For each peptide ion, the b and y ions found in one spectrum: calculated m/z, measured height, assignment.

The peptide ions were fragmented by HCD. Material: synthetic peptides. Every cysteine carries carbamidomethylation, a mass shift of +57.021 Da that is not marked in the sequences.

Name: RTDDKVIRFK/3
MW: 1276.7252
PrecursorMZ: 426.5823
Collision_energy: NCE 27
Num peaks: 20
147.113 4 y1
258.156 2 b2
282.187 2 y4 2+
294.181 3 y2
308.656 7 b5 2+
331.721 26 y5 2+
358.190 33 b6 2+
373.183 91 b3
395.769 29 y6 2+
414.732 2 b7 2+
450.282 17 y3
453.282 70 y7 2+
488.210 64 b4
492.783 7 b8 2+
561.319 2 y9 2+
563.366 100 y4
566.317 9 b9 2+
616.305 47 b5
662.435 60 y5
715.373 2 b6

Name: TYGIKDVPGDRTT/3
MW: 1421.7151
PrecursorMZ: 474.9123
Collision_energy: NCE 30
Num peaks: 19
120.066 1 y1
265.118 14 b2
322.140 7 b3
323.661 76 y6 2+
339.676 1 b6 2+
377.214 8 y3
435.224 2 b4
492.241 7 y4
494.757 20 y9 2+
549.263 51 y5
551.299 2 y10 2+
579.809 29 y11 2+
646.315 100 y6
661.341 14 y12 2+
678.346 17 b6
745.384 12 y7
777.414 11 b7
860.411 18 y8
988.506 3 y9

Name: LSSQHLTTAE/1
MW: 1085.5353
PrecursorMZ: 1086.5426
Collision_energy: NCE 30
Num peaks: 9
201.123 4 b2
416.214 5 b4
553.273 100 b5
666.357 93 b6
671.336 25 y6
767.405 43 b7
868.452 18 b8
886.427 5 y8
939.489 22 b9